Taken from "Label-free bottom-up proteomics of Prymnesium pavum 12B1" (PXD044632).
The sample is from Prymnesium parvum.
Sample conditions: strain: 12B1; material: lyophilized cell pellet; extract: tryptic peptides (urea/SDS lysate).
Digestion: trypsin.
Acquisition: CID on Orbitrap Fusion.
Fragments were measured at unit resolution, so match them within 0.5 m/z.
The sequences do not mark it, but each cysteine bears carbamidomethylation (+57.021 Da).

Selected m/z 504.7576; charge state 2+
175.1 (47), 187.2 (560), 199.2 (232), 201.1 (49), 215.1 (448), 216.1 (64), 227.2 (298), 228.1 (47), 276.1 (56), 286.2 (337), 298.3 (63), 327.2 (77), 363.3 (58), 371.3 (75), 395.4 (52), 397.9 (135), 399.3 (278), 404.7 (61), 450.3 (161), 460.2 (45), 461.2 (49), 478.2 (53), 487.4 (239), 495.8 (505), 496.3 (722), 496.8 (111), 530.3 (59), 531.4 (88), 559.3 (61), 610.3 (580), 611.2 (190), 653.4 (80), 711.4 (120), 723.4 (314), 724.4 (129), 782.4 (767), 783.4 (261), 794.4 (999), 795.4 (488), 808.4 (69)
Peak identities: 175.1 y1; 187.2 a2; 215.1 b2; 276.1 y2; 286.2 b3; 363.3 y3; 371.3 a4; 397.9 y7++; 399.3 b4; 450.3 y4; 496.3 precursor-H2O++; 559.3 b5; 610.3 y5; 611.2 y5 isotope; 723.4 y6; 724.4 y6 isotope; 794.4 y7; 795.4 y7 isotope
Top candidate: TLALCSSTR
Posterior probability: 0.99
Theoretical neutral mass: 1007.5070 Da
Error: -6.3 ppm
Intensity explained: 62%
Bonds covered: 7 of 8
Protein match: U-box domain-containing protein (AB1Y20_011561, A0AB34IGV7)
Protein positions: 146-154
Stretches of unproven order: T1-L2